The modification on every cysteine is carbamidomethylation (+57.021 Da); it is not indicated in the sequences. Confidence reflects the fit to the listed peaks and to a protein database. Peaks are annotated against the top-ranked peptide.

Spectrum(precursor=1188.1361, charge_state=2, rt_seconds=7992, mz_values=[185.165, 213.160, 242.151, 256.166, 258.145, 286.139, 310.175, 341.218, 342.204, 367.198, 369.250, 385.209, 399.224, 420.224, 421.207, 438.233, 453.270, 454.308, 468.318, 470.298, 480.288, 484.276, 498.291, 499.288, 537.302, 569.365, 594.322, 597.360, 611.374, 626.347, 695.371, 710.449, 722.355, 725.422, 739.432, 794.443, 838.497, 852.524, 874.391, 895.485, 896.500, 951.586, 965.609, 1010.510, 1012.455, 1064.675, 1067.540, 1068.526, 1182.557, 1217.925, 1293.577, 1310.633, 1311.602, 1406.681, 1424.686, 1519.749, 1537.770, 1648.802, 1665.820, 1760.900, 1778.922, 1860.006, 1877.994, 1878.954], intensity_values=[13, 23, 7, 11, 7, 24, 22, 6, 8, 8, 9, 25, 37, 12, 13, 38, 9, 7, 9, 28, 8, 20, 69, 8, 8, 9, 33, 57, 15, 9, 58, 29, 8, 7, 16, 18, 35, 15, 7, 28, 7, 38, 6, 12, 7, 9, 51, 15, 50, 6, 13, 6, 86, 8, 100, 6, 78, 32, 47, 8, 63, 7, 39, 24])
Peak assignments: y2 310.175, y3 438.233, y4 537.302, y5 594.322, y6 695.371, y7 794.443, y8 895.485, y9 1010.510, y10 1067.540, y11 1182.557, y12 1311.602, y13 1424.686, y14 1537.770, y15 1665.820, y16 1778.922, y17 1877.994, b2 213.160, b3 342.204, b4 399.224, b5 498.291, b6 597.360, b7 710.449, b8 838.497, b9 951.586, b10 1064.675, y3-H2O 420.224, y3-NH3 421.207, y12-H2O 1293.577, y13-H2O 1406.681, y14-H2O 1519.749, y15-NH3 1648.802, y16-H2O 1760.900, b5-H2O 480.288, a2 185.165, a5 470.298, a6 569.365, int(LQ) 242.151, int(GVV) 256.166, int(VTG) 258.145, int(EGV) 286.139, int(VLQ) 341.218, int(GVVL) 369.250, int(EGVV) 385.209, int(LQLL) 468.318, int(QLLE) 484.276
First choice: VIEGVVLQLLEDGDTVTGVQYK (prob. 99%)
Molecular formula: C106H175N25O36
Monoisotopic mass: 2374.2632 Da
Matched intensity: 87%
Bond coverage: 19 of 21
Residues the ladder does not order: V1-I2, Y21-K22

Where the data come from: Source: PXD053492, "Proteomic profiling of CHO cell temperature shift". Material from Cricetulus griseus was analysed. The study asks how lowering culture temperature changes the proteome of a monoclonal antibody-producing CHO-K1 cell line. Shake-flask cultures were grown at 37 °C, and after 48 h some flasks were shifted to 31 °C while the others stayed at 37 °C. Cells were sampled for label-free LC-MS/MS proteomics. The sample: strain: CHO-K1 (monoclonal antibody producing); material: cells; medium: SFM-II; treatment: 37 °C (no shift). Cleavage enzyme: trypsin. Acquisition: HCD on Orbitrap Eclipse.